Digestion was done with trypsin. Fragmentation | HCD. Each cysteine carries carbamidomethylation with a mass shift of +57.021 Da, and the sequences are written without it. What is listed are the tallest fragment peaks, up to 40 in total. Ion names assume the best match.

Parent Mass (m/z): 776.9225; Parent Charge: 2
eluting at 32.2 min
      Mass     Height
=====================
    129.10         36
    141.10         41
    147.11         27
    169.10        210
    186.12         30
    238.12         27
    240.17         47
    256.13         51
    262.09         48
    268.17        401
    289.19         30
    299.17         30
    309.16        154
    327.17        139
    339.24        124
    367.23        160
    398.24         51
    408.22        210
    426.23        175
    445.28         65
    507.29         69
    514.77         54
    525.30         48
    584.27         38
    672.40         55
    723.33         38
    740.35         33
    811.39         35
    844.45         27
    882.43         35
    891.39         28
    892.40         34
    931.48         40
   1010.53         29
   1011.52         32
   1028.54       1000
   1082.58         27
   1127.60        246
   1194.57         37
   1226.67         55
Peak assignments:
- 147.11: y1+
- 289.19: y3+
- 445.28: y5+
- 672.40: y7+
- 844.45: y9+
- 931.48: y10+
- 1028.54: y11+
- 514.77: y11++
- 1127.60: y12+
- 1226.67: y13+
- 256.13: b3+
- 327.17: b4+
- 426.23: b5+
- 525.30: b6+
- 129.10: y1-H2O+
- 1010.53: y11-H2O+
- 238.12: b3-H2O+
- 309.16: b4-H2O+
- 408.22: b5-H2O+
- 507.29: b6-H2O+
- 299.17: a4+
- 398.24: a5+
- 141.10: internal AP-CO
- 169.10: internal AP
- 268.17: internal PAV
- 367.23: internal PAVV
- 584.27: internal PSGDNI
Plausible peptides:
- SAPAVVPSGDNIGVAAK	very high
Elemental formula: C67H113N19O23; Calculated mass: 1551.8257 Da; Error: +3.1 ppm; Cleavages seen: 10 of 16; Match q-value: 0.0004; Specificity: one end was not made by the enzyme; Stretches of unproven order: S1-P3, G9-D10, N11-I12, G13-V14